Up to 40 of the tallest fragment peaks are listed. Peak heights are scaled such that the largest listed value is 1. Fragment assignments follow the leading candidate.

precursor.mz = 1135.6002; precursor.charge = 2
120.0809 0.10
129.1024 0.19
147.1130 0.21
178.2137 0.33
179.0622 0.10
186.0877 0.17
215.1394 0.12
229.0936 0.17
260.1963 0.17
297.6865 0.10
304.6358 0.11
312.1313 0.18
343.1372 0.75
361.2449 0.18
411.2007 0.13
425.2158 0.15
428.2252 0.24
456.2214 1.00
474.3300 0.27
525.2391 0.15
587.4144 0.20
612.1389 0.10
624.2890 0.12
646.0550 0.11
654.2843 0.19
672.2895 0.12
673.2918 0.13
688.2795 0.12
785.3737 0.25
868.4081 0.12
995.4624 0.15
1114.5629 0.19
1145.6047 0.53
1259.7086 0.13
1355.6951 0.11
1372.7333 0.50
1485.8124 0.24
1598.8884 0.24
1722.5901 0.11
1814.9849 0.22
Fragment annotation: y(1) 147.11, y(2) 260.20, y(3) 361.24, y(4) 474.33, y(5) 587.41, y(10) 1145.60, y(12) 1372.73, y(13) 1485.81, y(14) 1598.89, y(16) 1814.98, b(4) 456.22, b(6) 672.29, b(7) 785.37, y(1)-H2O 129.10, y(12)-NH3 1355.70, b(5)-H2O 525.24, b(6)-H2O 654.28, b(9)-NH3 995.46, LT internal 215.14
Suggested sequence: [Acetyl]-GQN[Deamidated]ISELINLGDQEEILTIK - possible; alternatively [Acetyl]-GQ[Deamidated]NISELINLGDQEEILTIK - unlikely
The peaks do not settle the modification site.

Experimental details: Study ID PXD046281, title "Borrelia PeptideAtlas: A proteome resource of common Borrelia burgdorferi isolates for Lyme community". The sample under study is from Borreliella burgdorferi. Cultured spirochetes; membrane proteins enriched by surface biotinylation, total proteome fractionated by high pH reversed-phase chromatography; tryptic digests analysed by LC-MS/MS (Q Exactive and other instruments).